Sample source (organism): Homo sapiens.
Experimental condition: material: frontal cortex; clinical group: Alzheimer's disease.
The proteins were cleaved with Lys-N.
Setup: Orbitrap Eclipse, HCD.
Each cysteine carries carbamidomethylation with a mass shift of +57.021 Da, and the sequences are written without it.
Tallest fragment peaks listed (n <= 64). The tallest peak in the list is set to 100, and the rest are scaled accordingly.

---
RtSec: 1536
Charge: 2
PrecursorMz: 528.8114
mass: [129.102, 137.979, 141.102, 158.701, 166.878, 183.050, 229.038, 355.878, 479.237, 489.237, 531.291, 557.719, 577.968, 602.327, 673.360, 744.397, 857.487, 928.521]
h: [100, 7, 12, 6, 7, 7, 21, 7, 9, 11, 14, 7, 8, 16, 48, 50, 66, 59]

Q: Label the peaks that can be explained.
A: 531.291 is y4, 602.327 is y5 +A, 673.360 is y6 +A, 744.397 is y7 +A, 857.487 is y8 +L, 928.521 is y9 +A

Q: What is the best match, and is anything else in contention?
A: KALAAADRLQ 99%

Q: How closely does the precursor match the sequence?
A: The calculated m/z is 528.8116, so the error is -0.5 ppm.

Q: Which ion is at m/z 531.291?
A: At m/z 531.291 the ion is y4, which denotes the last 4 residues (DRLQ), charge 1+.

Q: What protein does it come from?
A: Ubiquitin-like modifier-activating enzyme ATG7 (ATG7, O95352), residues 413 to 422.

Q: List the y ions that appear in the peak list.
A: y4, y5, y6, y7, y8 and y9.